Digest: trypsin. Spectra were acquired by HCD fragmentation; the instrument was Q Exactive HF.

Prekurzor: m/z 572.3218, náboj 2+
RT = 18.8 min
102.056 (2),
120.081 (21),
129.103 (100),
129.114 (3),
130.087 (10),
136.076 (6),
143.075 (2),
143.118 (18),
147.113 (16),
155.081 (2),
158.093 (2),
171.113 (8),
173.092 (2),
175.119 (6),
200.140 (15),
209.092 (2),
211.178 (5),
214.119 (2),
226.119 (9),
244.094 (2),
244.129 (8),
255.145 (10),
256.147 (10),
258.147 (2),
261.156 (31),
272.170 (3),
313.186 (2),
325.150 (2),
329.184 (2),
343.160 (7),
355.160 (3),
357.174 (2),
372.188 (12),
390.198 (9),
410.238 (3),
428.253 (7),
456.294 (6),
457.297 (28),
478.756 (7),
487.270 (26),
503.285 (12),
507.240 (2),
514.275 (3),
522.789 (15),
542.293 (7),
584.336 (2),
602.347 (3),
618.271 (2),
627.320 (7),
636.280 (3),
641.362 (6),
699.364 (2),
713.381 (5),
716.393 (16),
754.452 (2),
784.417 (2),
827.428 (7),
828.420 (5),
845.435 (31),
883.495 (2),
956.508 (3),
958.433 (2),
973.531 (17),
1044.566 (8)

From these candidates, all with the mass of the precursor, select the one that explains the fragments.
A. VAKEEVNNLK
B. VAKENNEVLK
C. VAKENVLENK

(C)

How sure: 99%
Annotation:
129.103,y1-H2O
845.435,y7
261.156,y2
487.270,y8^2+
143.118,a2
973.531,y8
147.113,y1
716.393,y6
200.140,AK internal
522.789,y9^2+
372.188,y3-H2O
503.285,y4
130.087,y1-NH3
390.198,y3
244.129,y2-NH3
171.113,b2
1044.566,y9
343.160,ENV internal
428.253,b4
478.756,y8-NH3^2+
542.293,b5
827.428,y7-H2O
641.362,b6
828.420,y7-NH3
956.508,y8-NH3
514.275,y9-NH3^2+
602.347,y5
410.238,b4-H2O
244.094,EN internal
214.119,NV internal
357.174,LEN internal
102.056,imm. E
699.364,y6-NH3
584.336,y5-H2O
258.147,KE internal
325.150,ENV-H2O internal
329.184,AKE internal
754.452,b7
883.495,b8